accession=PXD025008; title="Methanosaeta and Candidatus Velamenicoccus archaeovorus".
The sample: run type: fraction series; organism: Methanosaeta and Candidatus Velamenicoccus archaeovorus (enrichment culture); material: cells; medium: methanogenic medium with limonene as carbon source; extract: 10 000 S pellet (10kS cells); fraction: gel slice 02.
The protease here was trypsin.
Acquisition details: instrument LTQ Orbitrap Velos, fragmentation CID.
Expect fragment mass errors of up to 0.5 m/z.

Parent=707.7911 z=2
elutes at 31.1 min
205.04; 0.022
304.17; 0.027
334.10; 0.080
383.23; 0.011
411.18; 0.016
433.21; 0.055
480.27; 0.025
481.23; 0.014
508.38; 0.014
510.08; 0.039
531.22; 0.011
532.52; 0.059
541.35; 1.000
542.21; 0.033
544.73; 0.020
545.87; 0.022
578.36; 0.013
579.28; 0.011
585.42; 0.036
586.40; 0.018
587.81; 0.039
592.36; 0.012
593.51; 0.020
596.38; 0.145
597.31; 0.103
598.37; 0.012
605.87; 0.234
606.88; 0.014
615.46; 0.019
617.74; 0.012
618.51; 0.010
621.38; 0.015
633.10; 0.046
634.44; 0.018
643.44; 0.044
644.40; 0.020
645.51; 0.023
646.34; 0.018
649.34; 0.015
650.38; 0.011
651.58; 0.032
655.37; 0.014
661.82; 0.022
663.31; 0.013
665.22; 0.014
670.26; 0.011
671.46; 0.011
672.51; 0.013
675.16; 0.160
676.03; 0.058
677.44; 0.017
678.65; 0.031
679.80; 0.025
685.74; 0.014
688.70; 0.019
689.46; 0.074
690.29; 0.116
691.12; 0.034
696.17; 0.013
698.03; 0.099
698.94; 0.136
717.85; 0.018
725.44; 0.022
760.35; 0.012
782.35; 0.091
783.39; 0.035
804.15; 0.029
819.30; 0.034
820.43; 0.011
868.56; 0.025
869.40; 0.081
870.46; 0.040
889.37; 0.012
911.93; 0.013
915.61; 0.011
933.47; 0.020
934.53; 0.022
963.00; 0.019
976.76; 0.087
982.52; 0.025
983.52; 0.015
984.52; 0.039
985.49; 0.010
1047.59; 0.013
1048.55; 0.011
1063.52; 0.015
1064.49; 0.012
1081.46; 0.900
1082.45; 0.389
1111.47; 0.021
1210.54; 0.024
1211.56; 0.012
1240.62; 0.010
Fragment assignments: {"y2 +ER": 304.17, "y3 +E": 433.21, "y4 +Y": 596.38, "y5 +E": 725.44, "y6 +G": 782.35, "y7 +S": 869.40, "y8 +D": 984.52, "y9 +P": 1081.46, "y9²⁺": 541.35, "y10 +E": 1210.54, "y10²⁺": 605.87, "b2 +GF": 205.04, "b3 +E": 334.10, "b7": 690.29, "b8 +E": 819.30, "b9 +Y": 982.52, "b10 +E": 1111.47, "p-H2O²⁺": 698.94, "b7 13C": 691.12, "y6 13C": 783.39, "b8 13C": 820.43, "y7 13C": 870.46, "b9 13C": 983.52, "y8 13C": 985.49, "y9 13C": 1082.45, "y10 13C": 1211.56}
Interpretation: GFEPDSGEYEER [firm]
Mass error: -0.6 ppm
Share of listed intensity explained: 67%
Bonds covered: 9 of 11
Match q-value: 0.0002
Observed mass: 1413.568 Da
Residues whose order the peaks leave open: G1-F2, E11-R12